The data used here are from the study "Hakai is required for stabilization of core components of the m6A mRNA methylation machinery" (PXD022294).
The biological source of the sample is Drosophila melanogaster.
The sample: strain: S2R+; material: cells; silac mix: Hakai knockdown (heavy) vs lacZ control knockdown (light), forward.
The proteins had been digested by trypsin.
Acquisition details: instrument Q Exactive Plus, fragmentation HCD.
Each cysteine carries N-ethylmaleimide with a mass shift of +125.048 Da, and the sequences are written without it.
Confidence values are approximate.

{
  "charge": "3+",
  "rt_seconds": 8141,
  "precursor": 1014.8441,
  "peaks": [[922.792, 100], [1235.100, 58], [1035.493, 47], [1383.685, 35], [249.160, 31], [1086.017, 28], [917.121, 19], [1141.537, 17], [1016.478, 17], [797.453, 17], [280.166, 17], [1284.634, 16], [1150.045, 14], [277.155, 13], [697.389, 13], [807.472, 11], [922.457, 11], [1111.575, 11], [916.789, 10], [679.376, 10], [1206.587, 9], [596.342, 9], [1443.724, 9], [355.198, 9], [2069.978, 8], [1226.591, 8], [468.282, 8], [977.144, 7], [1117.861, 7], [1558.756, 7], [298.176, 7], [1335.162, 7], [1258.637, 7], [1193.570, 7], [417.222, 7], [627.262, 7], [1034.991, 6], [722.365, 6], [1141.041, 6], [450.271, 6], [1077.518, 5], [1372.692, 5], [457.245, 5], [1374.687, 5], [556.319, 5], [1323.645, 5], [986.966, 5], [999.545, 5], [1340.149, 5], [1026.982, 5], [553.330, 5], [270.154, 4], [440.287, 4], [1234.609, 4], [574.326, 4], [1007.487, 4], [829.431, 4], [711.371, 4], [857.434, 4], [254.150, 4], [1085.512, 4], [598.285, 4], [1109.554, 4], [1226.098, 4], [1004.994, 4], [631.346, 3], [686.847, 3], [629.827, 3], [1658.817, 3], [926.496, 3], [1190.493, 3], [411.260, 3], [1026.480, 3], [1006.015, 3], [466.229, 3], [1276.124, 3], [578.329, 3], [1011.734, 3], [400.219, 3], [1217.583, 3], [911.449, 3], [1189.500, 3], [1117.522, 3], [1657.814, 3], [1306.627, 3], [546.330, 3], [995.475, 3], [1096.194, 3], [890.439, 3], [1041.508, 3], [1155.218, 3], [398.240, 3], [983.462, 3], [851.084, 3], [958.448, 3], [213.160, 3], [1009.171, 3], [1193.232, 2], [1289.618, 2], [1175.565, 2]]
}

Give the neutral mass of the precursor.
3041.510 Da, from (m/z − 1.00728) × 3.

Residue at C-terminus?
Lysine, symbol K.

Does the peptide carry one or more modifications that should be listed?
Yes. On the peptide: a heavy SILAC label on K24 and a heavy SILAC label on K27.

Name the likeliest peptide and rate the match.
LYPTVGLQTPGEEVDANFGQEPFK[Label:13C(6)15N(2)]FDK[Label:13C(6)15N(2)] (99%)

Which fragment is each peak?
{"a_2": 249.16, "y_2": 270.15, "b_2": 277.16, "internal-PTV-H2O": 280.17, "internal-PTV": 298.18, "internal-PTVG": 355.20, "internal-VGLQ": 398.24, "internal-GLQT": 400.22, "y_3": 417.22, "b_4-H2O": 457.25, "internal-PTVGL": 468.28, "a_5": 546.33, "y_4": 553.33, "b_5": 574.33, "internal-PTVGLQ": 596.34, "internal-PGEEVD": 627.26, "y_10(2+)": 629.83, "b_6": 631.35, "y_11(2+)": 686.85, "y_12(2+)": 722.37, "y_6": 797.45, "y_24(3+)": 890.44, "y_25(3+)": 922.79, "y_7": 926.50, "y_16(2+)": 958.45, "y_26(3+)": 977.14, "y_17(2+)": 986.97, "p-NH3(3+)": 1009.17, "y_18-H2O(2+)": 1026.48, "y_18-NH3(2+)": 1026.98, "y_18(2+)": 1035.49, "y_19(2+)": 1086.02, "y_9": 1111.58, "y_20-H2O(2+)": 1141.04, "y_20-NH3(2+)": 1141.54, "y_20(2+)": 1150.05, "y_21(2+)": 1206.59, "y_22-H2O(2+)": 1226.10, "y_22-NH3(2+)": 1226.59, "y_22(2+)": 1235.10, "y_10": 1258.64, "y_23-NH3(2+)": 1276.12, "y_23(2+)": 1284.63, "y_24(2+)": 1335.16, "y_11": 1372.69, "y_25-H2O(2+)": 1374.69, "y_25(2+)": 1383.69, "y_12": 1443.72, "y_13": 1558.76, "y_14": 1657.81, "y_14 iso1": 1658.82, "y_18": 2069.98}